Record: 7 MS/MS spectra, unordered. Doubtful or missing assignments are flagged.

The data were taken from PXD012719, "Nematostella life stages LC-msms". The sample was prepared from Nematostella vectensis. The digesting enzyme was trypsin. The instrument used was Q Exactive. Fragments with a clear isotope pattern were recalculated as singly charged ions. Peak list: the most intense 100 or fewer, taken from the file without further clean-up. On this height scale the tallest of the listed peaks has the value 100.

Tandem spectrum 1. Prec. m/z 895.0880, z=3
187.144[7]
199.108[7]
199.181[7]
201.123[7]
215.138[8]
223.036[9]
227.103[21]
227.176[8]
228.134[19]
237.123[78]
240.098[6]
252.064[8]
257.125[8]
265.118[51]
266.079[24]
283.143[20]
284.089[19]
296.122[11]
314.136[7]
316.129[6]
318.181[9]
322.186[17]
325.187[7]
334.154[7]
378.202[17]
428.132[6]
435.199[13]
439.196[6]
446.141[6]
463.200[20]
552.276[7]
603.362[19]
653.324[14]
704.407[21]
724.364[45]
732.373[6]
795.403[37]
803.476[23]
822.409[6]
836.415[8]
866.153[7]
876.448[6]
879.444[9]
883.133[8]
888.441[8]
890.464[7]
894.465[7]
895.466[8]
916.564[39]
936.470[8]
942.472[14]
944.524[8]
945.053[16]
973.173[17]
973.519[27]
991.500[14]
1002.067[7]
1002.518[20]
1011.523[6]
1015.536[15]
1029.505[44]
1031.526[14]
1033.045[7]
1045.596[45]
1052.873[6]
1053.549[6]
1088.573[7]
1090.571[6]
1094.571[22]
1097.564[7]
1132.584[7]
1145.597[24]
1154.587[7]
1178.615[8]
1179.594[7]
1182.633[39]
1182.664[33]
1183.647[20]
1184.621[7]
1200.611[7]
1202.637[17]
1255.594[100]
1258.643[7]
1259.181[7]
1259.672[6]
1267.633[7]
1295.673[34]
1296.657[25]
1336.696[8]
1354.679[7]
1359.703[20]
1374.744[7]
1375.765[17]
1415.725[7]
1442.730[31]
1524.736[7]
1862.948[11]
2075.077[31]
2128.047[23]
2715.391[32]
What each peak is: [(322.186, "y2+"), (552.276, "y4+"), (653.324, "y5+"), (724.364, "y6+"), (795.403, "y7+"), (942.472, "y8+"), (1029.505, "y9+"), (1255.594, "y11+")]
Interpretation: SGEGFLC(+57.02)VFSITEPESFAATTEFR as its M+1 isotope, probability 90%
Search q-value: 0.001
Residues whose order the peaks leave open: S1-E13, P14-E15, T21-E22, F23-R24

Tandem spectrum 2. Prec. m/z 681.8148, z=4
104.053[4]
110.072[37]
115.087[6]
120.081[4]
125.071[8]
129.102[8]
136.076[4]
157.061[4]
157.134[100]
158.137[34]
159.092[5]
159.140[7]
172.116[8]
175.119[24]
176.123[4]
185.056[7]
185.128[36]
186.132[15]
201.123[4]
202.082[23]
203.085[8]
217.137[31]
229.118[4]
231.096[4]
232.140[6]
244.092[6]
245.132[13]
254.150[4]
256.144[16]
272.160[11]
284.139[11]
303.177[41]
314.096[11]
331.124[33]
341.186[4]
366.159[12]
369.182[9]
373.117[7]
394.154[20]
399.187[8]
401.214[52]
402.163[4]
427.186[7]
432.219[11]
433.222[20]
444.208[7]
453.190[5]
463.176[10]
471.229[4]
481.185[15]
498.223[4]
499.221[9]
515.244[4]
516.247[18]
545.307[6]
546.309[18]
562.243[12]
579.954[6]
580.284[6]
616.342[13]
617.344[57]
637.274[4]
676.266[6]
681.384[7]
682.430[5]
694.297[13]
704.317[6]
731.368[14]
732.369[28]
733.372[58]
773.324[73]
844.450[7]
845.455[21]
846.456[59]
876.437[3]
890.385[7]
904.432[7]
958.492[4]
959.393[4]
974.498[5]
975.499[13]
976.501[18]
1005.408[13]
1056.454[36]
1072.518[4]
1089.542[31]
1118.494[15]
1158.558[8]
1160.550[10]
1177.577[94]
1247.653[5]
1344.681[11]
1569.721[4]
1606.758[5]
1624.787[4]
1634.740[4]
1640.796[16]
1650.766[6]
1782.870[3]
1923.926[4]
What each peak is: [(175.119, "y1+"), (401.214, "y3+"), (676.266, "y5+"), (773.324, "y6+"), (959.393, "y7+"), (1056.454, "y8+"), (394.154, "b3+"), (481.185, "b4+"), (637.274, "b6+"), (694.297, "b7+"), (904.432, "b9+"), (1569.721, "b15+"), (463.176, "b4-H2O+"), (562.243, "b5-H2O+"), (1650.766, "b16-H2O+"), (366.159, "a3+"), (453.190, "a4+"), (876.437, "a9+"), (373.117, "internal PC(+57.02)D"), (110.072, "imm H"), (159.092, "imm W"), (176.123, "y1+ 13C")]
Interpretation: C(+39.99)LHSVGGPLHDGKNNVPWPC(+57.02)DPER, probability 70% / something unlisted, probability 30%

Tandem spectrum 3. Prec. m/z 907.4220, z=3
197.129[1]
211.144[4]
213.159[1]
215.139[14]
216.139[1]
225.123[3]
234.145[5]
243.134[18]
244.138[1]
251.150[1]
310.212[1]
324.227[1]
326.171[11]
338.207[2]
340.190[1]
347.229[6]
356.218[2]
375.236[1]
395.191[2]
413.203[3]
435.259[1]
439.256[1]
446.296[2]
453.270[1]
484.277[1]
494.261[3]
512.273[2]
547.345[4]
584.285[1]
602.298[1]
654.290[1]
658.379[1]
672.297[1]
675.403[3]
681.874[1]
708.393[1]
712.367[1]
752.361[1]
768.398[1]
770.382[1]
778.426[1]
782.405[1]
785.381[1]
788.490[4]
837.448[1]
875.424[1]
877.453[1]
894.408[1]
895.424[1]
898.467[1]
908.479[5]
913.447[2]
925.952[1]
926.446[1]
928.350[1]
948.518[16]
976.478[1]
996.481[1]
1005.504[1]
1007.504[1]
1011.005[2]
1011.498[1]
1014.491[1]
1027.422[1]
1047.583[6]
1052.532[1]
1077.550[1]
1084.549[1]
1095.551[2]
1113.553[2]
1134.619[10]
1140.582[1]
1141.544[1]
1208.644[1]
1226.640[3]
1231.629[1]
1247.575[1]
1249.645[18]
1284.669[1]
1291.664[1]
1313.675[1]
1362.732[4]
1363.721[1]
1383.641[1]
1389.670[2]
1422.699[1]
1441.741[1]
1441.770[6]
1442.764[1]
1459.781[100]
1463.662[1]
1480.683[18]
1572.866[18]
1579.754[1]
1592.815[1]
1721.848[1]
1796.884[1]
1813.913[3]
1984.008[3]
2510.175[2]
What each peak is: [(375.236, "y3+"), (708.393, "y6+"), (837.448, "y7+"), (1052.532, "y9+"), (584.285, "y10++"), (928.350, "b7+"), (1027.422, "b8+"), (1463.662, "y13-H2O+")]
Interpretation: C(+57.02)LDNDYFVLVPGC(+57.02)DSQEFSVVTR, probability 45% / something unlisted, probability 55%

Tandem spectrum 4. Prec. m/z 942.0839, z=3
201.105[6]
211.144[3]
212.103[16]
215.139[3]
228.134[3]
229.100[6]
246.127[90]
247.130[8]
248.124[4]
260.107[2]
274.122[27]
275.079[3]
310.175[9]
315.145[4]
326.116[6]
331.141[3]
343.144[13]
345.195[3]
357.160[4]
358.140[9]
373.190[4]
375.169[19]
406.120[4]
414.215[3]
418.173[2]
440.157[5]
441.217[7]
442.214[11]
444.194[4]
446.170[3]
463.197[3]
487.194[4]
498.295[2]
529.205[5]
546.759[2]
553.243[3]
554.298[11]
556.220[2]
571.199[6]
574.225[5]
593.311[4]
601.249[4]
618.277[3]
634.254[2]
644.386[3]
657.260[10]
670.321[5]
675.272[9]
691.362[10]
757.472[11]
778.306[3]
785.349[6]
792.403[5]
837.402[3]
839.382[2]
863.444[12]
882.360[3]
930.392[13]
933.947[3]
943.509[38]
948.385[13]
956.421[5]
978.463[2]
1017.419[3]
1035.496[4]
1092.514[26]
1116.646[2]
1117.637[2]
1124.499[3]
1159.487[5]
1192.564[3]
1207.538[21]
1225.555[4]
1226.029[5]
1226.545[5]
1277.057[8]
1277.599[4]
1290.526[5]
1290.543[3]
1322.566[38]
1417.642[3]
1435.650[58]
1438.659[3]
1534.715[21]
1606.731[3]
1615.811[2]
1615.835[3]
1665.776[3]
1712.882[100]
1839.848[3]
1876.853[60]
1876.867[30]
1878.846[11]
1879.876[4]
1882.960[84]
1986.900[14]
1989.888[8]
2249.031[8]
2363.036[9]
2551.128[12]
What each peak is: [(310.175, "y2+"), (441.217, "y3+"), (554.298, "y4+"), (691.362, "y5+"), (792.403, "y6+"), (863.444, "y7+"), (978.463, "y8+"), (1035.496, "y9+"), (1092.514, "y10+"), (546.759, "y10++"), (1207.538, "y11+"), (1322.566, "y12+"), (1435.650, "y13+"), (1534.715, "y14+"), (1665.776, "y15+"), (1876.853, "y17+"), (1124.499, "y20++"), (2363.036, "y21+"), (1225.555, "y22++"), (2551.128, "y23+"), (274.122, "b2+"), (375.169, "b3+"), (634.254, "b6+"), (948.385, "b8+"), (1159.487, "b10+"), (1290.526, "b11+"), (1417.642, "y13-H2O+"), (1986.900, "y18-H2O+"), (357.160, "b3-H2O+"), (444.194, "b4-H2O+"), (246.127, "a2+"), (212.103, "internal PN"), (215.139, "internal IT"), (315.145, "internal WQ"), (343.144, "internal PNM"), (442.214, "internal PNMV"), (446.170, "internal SN(+0.98)GW"), (487.194, "internal N(+0.98)GWQ"), (670.321, "internal PNMVLD"), (247.130, "a2+ 13C")]
Interpretation: C(+57.02)ITSN(+0.98)GWQPNMVLDDGGDATHLMYK, probability 98%
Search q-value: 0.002
Residues whose order the peaks leave open: C1-I2, W7-Q8, P9-N10, Y24-K25

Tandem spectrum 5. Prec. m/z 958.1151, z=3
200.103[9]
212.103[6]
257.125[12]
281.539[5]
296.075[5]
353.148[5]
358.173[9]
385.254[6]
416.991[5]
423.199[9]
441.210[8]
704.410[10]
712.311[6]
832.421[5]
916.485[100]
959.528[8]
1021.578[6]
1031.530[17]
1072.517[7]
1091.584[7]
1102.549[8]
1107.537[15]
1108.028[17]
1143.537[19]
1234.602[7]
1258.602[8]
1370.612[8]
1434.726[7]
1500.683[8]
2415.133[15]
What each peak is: [(385.254, "y3+"), (704.410, "y6+"), (916.485, "y8+"), (1031.530, "y9+"), (1102.549, "y10+"), (1107.537, "y19++"), (200.103, "b2+"), (257.125, "b3+"), (358.173, "b4+"), (441.210, "b5-H2O+")]
Interpretation: (+43.01)-GVGTTEAAMNWVLEHMADPDFTAPLR, probability 40% / something unlisted, probability 60%

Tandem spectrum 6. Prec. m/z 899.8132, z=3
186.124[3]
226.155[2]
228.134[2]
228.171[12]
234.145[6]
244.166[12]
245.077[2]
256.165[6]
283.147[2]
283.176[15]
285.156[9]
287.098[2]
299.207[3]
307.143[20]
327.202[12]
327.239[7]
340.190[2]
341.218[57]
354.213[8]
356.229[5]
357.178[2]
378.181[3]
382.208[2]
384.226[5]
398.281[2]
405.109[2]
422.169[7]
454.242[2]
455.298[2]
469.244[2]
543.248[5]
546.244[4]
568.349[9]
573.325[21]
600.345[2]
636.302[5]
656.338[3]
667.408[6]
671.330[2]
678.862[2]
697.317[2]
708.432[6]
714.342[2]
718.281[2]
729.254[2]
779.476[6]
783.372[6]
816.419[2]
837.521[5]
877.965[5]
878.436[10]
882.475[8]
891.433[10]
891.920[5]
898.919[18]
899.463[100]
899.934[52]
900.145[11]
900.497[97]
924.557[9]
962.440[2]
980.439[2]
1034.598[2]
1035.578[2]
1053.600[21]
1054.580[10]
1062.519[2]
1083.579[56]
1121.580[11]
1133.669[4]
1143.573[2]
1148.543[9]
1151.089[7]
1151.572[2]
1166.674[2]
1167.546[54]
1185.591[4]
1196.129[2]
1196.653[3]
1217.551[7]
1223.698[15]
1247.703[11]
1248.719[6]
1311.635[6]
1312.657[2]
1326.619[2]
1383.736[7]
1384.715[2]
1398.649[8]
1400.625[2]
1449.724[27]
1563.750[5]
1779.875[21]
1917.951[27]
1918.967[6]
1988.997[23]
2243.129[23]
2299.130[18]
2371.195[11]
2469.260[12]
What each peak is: [(307.143, "y2+"), (422.169, "y3+"), (636.302, "y5+"), (783.372, "y6+"), (1167.546, "y9+"), (1449.724, "y12+"), (1563.750, "y13+"), (1917.951, "y17+"), (1988.997, "y18+"), (1121.580, "y21++"), (2299.130, "y22+"), (1185.591, "y23++"), (2469.260, "y24+"), (228.171, "b2+"), (327.239, "b3+"), (398.281, "b4+"), (455.298, "b5+"), (708.432, "b8+"), (779.476, "b9+"), (1034.598, "b12+"), (1133.669, "b13+"), (1247.703, "b14+"), (228.134, "internal VAG"), (283.176, "internal PGK"), (299.207, "internal KVA"), (327.202, "internal KPT"), (356.229, "internal KVAG"), (384.226, "internal GKPT"), (469.244, "internal PTGVN"), (1918.967, "y17+ 13C")]
Interpretation: VKVAGPGVAPTGVNPGKPTWFTIDC(+57.02)K as its M+1 isotope, probability 99%
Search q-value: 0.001
Residues whose order the peaks leave open: V1-K2, P6-V8, P10-G12, P15-K17, P18-W20, T22-I23, C25-K26

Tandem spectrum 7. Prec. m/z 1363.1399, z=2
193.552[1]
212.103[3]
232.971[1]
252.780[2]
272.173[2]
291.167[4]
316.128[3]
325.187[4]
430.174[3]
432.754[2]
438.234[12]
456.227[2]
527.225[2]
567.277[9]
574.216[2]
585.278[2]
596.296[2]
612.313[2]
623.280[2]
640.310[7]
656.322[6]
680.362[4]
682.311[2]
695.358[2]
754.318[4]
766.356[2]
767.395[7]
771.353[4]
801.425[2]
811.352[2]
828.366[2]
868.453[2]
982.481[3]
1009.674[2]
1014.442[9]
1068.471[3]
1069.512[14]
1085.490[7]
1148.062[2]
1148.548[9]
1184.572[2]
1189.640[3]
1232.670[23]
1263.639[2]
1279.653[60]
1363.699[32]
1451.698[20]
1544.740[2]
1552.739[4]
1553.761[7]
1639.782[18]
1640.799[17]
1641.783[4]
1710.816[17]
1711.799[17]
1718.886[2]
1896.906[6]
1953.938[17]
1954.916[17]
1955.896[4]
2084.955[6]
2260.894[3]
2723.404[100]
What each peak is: [(291.167, "y3+"), (438.234, "y4+"), (567.277, "y5+"), (680.362, "y6+"), (767.395, "y7+"), (868.453, "y8+"), (982.481, "y9+"), (1069.512, "y10+"), (1279.653, "y12+"), (1451.698, "y14+"), (1552.739, "y15+"), (1639.782, "y16+"), (1710.816, "y17+"), (1896.906, "y18+"), (1953.938, "y19+"), (2084.955, "y20+"), (1148.062, "y22++"), (316.128, "b2+"), (430.174, "b3+"), (527.225, "b4+"), (640.310, "b5+"), (771.353, "b6+"), (828.366, "b7+"), (1014.442, "b8+"), (1085.490, "b9+"), (623.280, "b5-NH3+"), (754.318, "b6-NH3+"), (811.352, "b7-NH3+"), (1068.471, "b9-NH3+"), (612.313, "a5+"), (212.103, "internal NP"), (325.187, "internal NPL"), (456.227, "internal NPLM"), (656.322, "internal PLMGWA"), (1640.799, "y16+ 13C")]
Interpretation: WENPLMGWASTGDPLSNTSLEFGSK as its M+1 isotope, probability 99%
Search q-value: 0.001
Residues whose order the peaks leave open: W1-E2, G12-D13, P14-L15, G23-K25